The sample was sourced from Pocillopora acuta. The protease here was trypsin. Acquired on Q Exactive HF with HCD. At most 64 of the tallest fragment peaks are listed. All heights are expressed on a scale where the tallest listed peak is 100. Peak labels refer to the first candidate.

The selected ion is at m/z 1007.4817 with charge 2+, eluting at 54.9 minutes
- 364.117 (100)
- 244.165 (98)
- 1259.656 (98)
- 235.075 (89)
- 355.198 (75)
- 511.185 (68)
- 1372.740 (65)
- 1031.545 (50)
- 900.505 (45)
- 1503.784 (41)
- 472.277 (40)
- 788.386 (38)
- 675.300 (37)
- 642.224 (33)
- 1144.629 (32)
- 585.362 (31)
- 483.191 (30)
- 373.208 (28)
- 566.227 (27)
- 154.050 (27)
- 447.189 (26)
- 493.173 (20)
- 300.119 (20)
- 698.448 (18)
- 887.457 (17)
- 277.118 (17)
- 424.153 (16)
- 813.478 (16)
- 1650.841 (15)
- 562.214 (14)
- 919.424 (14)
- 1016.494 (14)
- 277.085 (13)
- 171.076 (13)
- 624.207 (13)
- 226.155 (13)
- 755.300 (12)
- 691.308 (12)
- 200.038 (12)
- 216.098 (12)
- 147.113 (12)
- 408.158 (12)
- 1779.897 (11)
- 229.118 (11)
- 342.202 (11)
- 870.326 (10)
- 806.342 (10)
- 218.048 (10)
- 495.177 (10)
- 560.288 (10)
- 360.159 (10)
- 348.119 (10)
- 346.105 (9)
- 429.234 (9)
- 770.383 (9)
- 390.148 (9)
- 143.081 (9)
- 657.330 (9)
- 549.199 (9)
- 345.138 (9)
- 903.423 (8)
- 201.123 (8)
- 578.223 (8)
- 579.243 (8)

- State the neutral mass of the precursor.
  Using (m/z − 1.00728) × 2, the mass is 2012.949 Da.

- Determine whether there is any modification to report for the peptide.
  Yes, report oxidation on M2.

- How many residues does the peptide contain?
  Its length is 17 residues.

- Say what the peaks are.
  [(147.113, "y1"), (171.076, "b2-CH4SO"), (201.123, "int ID-CO"), (226.155, "y2-H2O"), (229.118, "int ID"), (235.075, "b2"), (244.165, "y2"), (277.085, "int M[Oxidation]E"), (277.118, "int EF"), (300.119, "b3-CH4SO"), (342.202, "int IDL"), (346.105, "b3-H2O"), (355.198, "y3-H2O"), (360.159, "int MID"), (364.117, "b3"), (373.208, "y3"), (390.148, "int EFM-H2O"), (408.158, "int EFM"), (424.153, "int M[Oxidation]EF"), (429.234, "int SDII"), (447.189, "b4-CH4SO"), (472.277, "y4"), (483.191, "a4"), (493.173, "b4-H2O"), (511.185, "b4"), (578.223, "b5-CH4SO"), (585.362, "y5"), (642.224, "b5"), (691.308, "b6-CH4SO"), (698.448, "y6"), (806.342, "b7-CH4SO"), (813.478, "y7"), (900.505, "y8"), (919.424, "b8-CH4SO"), (1031.545, "y9"), (1144.629, "y10"), (1259.656, "y11"), (1372.740, "y12"), (1503.784, "y13"), (1650.841, "y14"), (1779.897, "y15")]

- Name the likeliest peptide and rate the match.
  SM[Oxidation]EFMIDLMSDIIVEPK - confident, 99%